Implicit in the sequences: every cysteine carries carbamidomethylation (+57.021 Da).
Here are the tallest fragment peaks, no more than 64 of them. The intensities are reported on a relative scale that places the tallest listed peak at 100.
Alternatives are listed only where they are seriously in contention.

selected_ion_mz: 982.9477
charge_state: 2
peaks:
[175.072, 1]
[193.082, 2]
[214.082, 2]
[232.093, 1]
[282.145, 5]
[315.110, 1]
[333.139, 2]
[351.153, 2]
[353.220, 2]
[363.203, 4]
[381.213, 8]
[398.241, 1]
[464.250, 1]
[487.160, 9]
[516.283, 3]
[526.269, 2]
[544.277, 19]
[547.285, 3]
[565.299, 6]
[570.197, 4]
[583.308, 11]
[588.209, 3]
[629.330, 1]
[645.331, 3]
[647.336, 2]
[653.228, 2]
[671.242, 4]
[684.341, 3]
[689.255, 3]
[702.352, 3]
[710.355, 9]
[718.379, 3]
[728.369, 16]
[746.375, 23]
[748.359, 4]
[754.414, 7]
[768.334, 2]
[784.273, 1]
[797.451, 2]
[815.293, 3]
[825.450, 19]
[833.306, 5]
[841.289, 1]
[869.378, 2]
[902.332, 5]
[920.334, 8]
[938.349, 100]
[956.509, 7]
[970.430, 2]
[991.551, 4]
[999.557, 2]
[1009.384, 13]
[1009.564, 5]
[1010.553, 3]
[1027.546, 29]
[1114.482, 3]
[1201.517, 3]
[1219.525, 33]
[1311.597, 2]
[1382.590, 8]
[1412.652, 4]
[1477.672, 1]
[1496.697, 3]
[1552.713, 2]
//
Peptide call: TTPPSVYPLAPGCGDTTGSS
Reliability: highly likely
Other possibilities: none
Modifications: only the fixed ones
Calculated mass: 1963.8833 Da
Explained intensity: 71%
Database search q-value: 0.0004
Precursor neutral mass: 1963.881 Da
Cleavage: one end was not made by the enzyme
Peak assignments: 938.349 is y10 | 1219.525 is y13 | 1027.546 is b10 | 746.375 is b7 | 544.277 is int. PPSVY | 728.369 is b7-H2O | 1009.384 is y11 | 583.308 is b6 | 487.160 is int. PGCGD | 381.213 is int. PPSV | 1382.590 is y14 | 920.334 is y10-H2O | 956.509 is b9 | 565.299 is b6-H2O | 282.145 is b3-H2O | 1201.517 is y13-H2O | 718.379 is a7 | 588.209 is int. PGCGDT | 351.153 is y4 | 193.082 is y2 | 999.557 is a10 | 333.139 is y4-H2O | 841.289 is y9 | 175.072 is y2-H2O | 232.093 is y3-H2O | 784.273 is y8 | 315.110 is int. PGC

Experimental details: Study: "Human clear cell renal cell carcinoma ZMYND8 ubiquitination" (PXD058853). The biological source of the sample is Homo sapiens. Sample conditions: strain: HEK293T; material: cell lysate immunoprecipitate; genotype: overexpression of tagged ZMYND8, ubiquitin and SPOP. Digestion of the proteins employed trypsin. The peptides were measured on LTQ Orbitrap Elite. The software merged each recognised isotope cluster into one peak at charge 1.